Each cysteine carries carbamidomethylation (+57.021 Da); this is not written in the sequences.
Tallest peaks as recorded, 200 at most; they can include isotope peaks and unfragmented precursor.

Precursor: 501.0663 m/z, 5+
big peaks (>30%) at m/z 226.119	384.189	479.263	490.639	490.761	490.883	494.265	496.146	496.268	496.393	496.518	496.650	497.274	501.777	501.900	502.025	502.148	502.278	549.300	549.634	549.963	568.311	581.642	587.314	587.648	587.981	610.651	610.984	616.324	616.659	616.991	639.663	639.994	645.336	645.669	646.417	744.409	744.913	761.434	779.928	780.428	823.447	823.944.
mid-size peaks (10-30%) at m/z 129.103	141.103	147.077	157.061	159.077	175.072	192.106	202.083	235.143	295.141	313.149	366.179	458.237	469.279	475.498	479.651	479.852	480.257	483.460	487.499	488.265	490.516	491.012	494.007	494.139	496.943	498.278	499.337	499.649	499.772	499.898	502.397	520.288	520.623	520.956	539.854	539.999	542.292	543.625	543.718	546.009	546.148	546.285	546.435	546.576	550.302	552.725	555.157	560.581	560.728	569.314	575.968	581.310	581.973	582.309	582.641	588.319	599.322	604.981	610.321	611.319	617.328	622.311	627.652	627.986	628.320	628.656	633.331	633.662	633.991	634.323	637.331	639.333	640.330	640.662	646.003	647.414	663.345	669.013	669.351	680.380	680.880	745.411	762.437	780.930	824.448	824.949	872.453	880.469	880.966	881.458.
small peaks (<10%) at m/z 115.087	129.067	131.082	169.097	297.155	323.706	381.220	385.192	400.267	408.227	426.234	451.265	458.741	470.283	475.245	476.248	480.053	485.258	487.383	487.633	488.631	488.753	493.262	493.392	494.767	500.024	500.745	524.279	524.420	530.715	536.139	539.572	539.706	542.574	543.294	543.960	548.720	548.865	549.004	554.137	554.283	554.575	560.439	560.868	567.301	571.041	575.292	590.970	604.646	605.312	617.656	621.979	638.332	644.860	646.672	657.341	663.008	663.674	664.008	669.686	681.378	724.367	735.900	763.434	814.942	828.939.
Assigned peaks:
y3 +RPK 400.267
y4 +V 499.337
y5++ +F 323.706
y6 +D 761.434
y6++ 381.220
y10++ 644.860
y11++ +A 680.380
y12++ +Q 744.409
y13++ +A 779.928
y13+++ 520.288
y14++ +S 823.447
y14+++ 549.300
y15++ +N 880.469
y15+++ 587.314
y16+++ +S 616.324
y17+++ +S 645.336
y18+++ +A 669.013
b2 +AP 169.097
b3 +Q 297.155
b4 +S 384.189
b6 +LA 568.311
y1-H2O 129.103
y12-NH3++ 735.900
b4-H2O 366.179
b5-H2O 479.263
b7-H2O 637.331
b8-H2O 724.367
a2 141.103
int(PQS-H2O) 295.141
int(PQS) 313.149
int(PQSL) 426.234
int(PQSLA) 497.274
b4 isotope 385.192
int(PQSLA) isotope 498.278
y13+++ isotope 520.623
y13+++ 2nd isotope 520.956
y14+++ isotope 549.634
y14+++ 2nd isotope 549.963
y14+++ 3rd isotope 550.302
b6 isotope 569.314
y15+++ isotope 587.648
y15+++ 2nd isotope 587.981
y15+++ 3rd isotope 588.319
y16+++ isotope 616.659
y16+++ 2nd isotope 616.991
y16+++ 3rd isotope 617.328
b7-H2O isotope 638.332
y17+++ isotope 645.669
y17+++ 2nd isotope 646.003
y18+++ isotope 669.351
y18+++ 2nd isotope 669.686
y11++ isotope 680.880
y11++ 2nd isotope 681.378
y12++ isotope 744.913
y12++ 2nd isotope 745.411
y6 isotope 762.437
y6 2nd isotope 763.434
y13++ isotope 780.428
y13++ 2nd isotope 780.930
y14++ isotope 823.944
y14++ 2nd isotope 824.448
y14++ 3rd isotope 824.949
y15++ isotope 880.966
Possible identities:
- APQSLASSNSAQARENKDFVRPK, probability 99%
Modifications: none; Formula: C105H173N35O36; Monoisotopic mass: 2500.2782 Da; Precursor mass error: +6.7 ppm; Backbone bonds with an ion: 16 of 22; Source protein: Neuronal migration protein doublecortin (DCX, O43602); Taxon: Homo sapiens; Observed mass: 2500.295 Da; Residues the ladder does not order: A1-P2, R14-K17, R21-K23

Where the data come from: The sample was taken from Homo sapiens. Cleaved with trypsin. Fragmented by HCD.